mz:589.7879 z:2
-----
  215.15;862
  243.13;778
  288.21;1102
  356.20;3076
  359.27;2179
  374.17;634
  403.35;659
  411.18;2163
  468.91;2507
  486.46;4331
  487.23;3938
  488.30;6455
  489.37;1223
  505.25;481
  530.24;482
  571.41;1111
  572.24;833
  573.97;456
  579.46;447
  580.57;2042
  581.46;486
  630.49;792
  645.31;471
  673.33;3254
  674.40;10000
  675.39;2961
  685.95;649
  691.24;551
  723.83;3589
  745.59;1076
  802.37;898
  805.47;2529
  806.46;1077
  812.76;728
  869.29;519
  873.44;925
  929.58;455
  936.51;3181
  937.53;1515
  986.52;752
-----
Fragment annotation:
215.15: a2
243.13: b2
288.21: y2
356.20: b3-H2O
359.27: y3
374.17: b3
403.35: y6++
468.91: y7++
488.30: y4
489.37: y4 iso1
505.25: b4
580.57: precursor-H2O++
673.33: b5-H2O
674.40: y5
675.39: y5 iso1
691.24: b5
802.37: b6-H2O
805.47: y6
806.46: y6 iso1
873.44: b7-H2O
936.51: y7
937.53: y7 iso1
986.52: b8-H2O
Best candidate: EIMMWEALR - almost certain
PTMs: none
Formula: C52H83N13O14S2
Calculated monoisotopic mass: 1177.5624 Da
Precursor error: -1.0 ppm
Explained intensity: 69%
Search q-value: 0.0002
Protein match: pyruvate dehydrogenase (acetyl-transferring) (CHLRE_03g194200v5, A0A2K3DYL5)
Taxon: Chlamydomonas reinhardtii
Residues whose order the peaks leave open: E1-I2, L8-R9

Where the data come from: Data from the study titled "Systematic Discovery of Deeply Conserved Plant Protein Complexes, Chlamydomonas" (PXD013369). Species: Chlamydomonas reinhardtii. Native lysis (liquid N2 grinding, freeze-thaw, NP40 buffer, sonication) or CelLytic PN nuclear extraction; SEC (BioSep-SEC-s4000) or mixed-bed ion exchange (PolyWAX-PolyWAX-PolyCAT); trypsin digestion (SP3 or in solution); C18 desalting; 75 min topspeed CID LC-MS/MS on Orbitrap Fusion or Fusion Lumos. Recorded for this sample: run type: fraction series; strain: UTEX 2337 (cell wall-less); material: whole cells; extract: nuclear extract (CelLytic PN kit); method: size exclusion fractionation (BioSep-SEC-s4000), Orbitrap Fusion; fraction: 27. Digestion: trypsin. Fragment masses are of low resolution, good to about 0.5 m/z.